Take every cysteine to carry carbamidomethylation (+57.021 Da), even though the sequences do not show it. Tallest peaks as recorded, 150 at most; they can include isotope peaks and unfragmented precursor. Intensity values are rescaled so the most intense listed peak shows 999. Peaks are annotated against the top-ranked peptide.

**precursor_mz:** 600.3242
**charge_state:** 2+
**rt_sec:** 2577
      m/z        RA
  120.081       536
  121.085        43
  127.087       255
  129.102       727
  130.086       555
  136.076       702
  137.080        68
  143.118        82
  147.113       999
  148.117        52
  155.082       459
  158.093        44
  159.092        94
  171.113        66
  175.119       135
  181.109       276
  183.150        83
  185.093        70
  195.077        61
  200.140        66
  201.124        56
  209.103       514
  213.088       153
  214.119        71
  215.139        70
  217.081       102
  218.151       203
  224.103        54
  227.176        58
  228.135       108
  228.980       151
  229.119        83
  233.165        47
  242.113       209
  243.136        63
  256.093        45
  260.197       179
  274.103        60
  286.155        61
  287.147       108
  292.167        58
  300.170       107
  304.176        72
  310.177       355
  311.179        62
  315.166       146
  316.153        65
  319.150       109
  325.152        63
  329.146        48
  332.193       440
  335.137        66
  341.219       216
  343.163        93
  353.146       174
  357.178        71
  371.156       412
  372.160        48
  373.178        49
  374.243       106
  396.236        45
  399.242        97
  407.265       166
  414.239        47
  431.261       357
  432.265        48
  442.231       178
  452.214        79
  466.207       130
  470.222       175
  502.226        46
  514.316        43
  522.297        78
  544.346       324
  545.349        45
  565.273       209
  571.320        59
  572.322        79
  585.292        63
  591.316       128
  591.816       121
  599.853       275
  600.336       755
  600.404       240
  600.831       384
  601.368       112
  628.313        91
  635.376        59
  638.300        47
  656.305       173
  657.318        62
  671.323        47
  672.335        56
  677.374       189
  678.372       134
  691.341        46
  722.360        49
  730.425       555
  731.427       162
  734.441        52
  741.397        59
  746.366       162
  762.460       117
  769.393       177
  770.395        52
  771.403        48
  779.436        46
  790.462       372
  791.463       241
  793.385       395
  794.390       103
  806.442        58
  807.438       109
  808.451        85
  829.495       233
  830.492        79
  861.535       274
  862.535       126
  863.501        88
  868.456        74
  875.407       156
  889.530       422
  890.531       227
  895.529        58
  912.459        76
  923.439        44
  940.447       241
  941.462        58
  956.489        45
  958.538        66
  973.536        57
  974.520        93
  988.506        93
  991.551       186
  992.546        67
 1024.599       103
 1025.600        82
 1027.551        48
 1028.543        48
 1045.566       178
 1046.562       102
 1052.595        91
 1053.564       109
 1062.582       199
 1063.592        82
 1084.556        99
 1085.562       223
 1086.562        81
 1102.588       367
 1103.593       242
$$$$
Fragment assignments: [(147.113, "y1"), (129.102, "y1-H2O"), (130.086, "y1-NH3"), (730.425, "y6"), (155.082, "b2"), (332.193, "y3"), (371.156, "b4"), (1102.588, "y10"), (431.261, "y4"), (544.346, "y5"), (127.087, "a2"), (1103.593, "y10 isotope"), (829.495, "y7"), (1085.562, "y10-NH3"), (242.113, "b3"), (218.151, "y2"), (442.231, "a5"), (1045.566, "y9"), (769.393, "b7"), (470.222, "b5"), (353.146, "b4-H2O"), (656.305, "b6"), (731.427, "y6 isotope"), (315.166, "y3-NH3"), (591.316, "prec-H2O^2"), (591.816, "prec-H2O^2 isotope"), (1046.562, "y9 isotope"), (399.242, "int. VWL"), (159.092, "imm W"), (343.163, "a4"), (628.313, "a6"), (1086.562, "y10-NH3 isotope"), (830.492, "y7 isotope"), (452.214, "b5-H2O"), (868.456, "b8"), (214.119, "a3"), (200.140, "y2-H2O"), (958.538, "y8"), (316.153, "int. SEV"), (274.103, "int. GSE"), (741.397, "a7"), (201.124, "y2-NH3"), (224.103, "b3-H2O"), (148.117, "y1 isotope"), (770.395, "b7 isotope"), (771.403, "b7 2nd isotope"), (1028.543, "y9-NH3"), (372.160, "b4 isotope"), (432.265, "y4 isotope"), (1027.551, "y9-H2O"), (414.239, "y4-NH3"), (502.226, "int. SEVW"), (256.093, "int. GSE-H2O"), (545.349, "y5 isotope")]
Hits: {"PGSEVWLVNAK": "99%"}
Molecular formula: C55H86N14O16; Mass error: -0.6 ppm; Bonds covered: 10 of 10

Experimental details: Protein cleavage by trypsin. Mass spectrometer Orbitrap Exploris 480, fragmentation HCD.